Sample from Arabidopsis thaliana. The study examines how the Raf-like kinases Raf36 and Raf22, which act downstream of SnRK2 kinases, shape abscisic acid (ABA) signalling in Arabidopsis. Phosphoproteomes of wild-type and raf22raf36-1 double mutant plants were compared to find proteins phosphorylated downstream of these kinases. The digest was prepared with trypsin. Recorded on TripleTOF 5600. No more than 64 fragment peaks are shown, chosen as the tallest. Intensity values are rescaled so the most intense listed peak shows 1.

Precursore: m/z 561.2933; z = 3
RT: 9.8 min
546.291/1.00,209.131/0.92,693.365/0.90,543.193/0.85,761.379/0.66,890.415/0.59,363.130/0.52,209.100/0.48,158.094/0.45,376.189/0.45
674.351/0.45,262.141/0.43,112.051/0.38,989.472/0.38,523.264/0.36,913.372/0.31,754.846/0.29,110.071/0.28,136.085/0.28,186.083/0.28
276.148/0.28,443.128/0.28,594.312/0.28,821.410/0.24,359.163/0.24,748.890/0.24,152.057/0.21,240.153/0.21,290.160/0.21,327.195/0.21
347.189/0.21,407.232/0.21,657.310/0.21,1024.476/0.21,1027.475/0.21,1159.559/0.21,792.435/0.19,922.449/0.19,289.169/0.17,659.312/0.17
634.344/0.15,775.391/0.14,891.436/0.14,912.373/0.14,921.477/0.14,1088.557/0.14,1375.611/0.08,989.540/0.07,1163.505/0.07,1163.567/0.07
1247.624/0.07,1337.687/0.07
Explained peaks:
262.141 y2
376.189 y3
546.291 y5
674.351 y6
761.379 y7
890.415 y8
989.472 y9
1088.557 y10
748.890 y14++
523.264 b5
693.365 b7
347.189 b7++
792.435 b8
921.477 b9
359.163 y3-NH3
657.310 y6-NH3
775.391 y15-H2O++
158.094 a2
110.071 imm(H)
ID: NATVHAVVESQGLNDK (confidence 90%)
Modified residues: none | Formula: C70H116N22O26 | Theoretical neutral mass: 1680.8431 Da | Precursor mass error: +8.9 ppm | Cleavages seen: 10 of 15 | Measured neutral mass: 1680.858 Da | Order not fixed by the main ion series: N1-A2, T3-H5, G12-L13, D15-K16